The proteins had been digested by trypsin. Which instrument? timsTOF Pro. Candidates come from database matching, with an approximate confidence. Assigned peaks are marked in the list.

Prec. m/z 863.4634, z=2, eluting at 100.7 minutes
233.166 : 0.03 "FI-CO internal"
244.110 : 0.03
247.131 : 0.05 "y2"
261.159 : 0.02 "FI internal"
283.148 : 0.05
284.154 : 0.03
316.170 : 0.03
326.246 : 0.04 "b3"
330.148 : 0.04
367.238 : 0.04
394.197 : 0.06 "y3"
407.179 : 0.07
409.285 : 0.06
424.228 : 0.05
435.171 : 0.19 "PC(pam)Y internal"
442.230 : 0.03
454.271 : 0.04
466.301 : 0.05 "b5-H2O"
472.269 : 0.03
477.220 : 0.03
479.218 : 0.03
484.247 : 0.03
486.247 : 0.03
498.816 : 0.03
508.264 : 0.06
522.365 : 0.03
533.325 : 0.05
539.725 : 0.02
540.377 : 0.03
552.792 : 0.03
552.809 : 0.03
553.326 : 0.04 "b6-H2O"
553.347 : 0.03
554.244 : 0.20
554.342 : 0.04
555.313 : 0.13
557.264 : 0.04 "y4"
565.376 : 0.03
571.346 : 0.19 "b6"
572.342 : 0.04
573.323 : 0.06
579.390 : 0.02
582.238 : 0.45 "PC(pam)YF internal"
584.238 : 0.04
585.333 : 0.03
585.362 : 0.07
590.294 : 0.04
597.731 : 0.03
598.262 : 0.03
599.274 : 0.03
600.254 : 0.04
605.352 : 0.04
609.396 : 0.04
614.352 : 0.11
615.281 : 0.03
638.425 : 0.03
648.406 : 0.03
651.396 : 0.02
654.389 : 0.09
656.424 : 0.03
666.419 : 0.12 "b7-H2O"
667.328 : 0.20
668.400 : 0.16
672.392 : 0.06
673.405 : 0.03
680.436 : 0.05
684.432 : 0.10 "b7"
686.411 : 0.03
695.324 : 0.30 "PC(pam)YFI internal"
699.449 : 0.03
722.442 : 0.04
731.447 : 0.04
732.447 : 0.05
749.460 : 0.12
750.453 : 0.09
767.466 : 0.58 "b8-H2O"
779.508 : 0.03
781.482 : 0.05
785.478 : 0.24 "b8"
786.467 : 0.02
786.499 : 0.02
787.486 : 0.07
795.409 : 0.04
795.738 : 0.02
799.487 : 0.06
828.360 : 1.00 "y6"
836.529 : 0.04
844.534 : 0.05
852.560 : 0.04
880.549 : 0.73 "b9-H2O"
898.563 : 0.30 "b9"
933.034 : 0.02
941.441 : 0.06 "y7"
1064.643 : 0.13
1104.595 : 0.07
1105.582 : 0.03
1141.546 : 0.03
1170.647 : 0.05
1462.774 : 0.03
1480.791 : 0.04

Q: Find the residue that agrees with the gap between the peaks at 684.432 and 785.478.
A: Gap of 101.046 observed, consistent with residue mass 101.048 for threonine (T).

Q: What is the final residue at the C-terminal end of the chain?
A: D = aspartate.

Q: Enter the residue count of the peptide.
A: The peptide is 15 residues long.

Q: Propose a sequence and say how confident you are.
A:
1. VLLGTSLTIPC(pam)YFID - 99%

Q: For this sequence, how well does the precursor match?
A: Calculation gives m/z 863.4602, hence an error of +3.7 ppm.

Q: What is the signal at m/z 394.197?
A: Peak m/z 394.197 -> y3: the last 3 residues (FID), charge 1+.

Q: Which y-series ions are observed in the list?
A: y2, y3, y4, y6 and y7.

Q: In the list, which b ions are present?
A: b3, b6, b7, b8 and b9.